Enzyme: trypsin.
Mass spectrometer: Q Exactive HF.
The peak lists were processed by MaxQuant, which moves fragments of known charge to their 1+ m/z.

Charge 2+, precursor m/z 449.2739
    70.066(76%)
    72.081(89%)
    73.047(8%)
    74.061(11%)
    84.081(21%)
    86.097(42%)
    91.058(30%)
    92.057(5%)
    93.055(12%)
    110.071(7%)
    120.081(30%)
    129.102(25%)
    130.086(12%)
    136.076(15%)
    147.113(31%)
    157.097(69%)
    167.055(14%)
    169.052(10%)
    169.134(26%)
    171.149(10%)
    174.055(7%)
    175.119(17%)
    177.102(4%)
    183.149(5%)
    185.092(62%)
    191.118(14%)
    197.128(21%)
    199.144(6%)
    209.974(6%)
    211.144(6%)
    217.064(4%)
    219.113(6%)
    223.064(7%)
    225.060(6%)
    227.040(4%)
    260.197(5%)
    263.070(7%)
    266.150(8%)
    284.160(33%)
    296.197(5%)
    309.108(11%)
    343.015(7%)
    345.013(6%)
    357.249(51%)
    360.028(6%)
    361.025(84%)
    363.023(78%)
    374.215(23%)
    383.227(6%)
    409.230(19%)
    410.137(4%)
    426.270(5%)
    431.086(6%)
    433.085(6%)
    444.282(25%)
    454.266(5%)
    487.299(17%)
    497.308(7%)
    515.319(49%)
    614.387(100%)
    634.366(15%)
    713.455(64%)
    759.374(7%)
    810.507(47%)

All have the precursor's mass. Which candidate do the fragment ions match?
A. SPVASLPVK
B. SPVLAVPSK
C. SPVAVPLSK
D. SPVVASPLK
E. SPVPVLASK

Selected: D, SPVVASPLK. Matched b and y ions stand at 6 for A, 6 for B, 8 for C, 12 for D and 6 for E.

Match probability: 0.99
Peak annotations:
614.387 → y6+
72.081 → Imm-V
70.066 → Imm-P
157.097 → a2+
713.455 → y7+
185.092 → b2+
357.249 → y3+
515.319 → y5+
810.507 → y8+
86.097 → Imm-L/I
284.160 → b3+
147.113 → y1+
169.134 → PV-CO internal
129.102 → y1-H2O+
444.282 → y4+
84.081 → Imm-K-NH3
197.128 → PV internal
130.086 → y1-NH3+
171.149 → VV-CO internal
266.150 → b3-H2O+
497.308 → y5-H2O+
211.144 → PL internal
199.144 → VV internal
383.227 → b4+
296.197 → PVV internal
426.270 → y4-H2O+
183.149 → PL-CO internal
454.266 → b5+
260.197 → y2+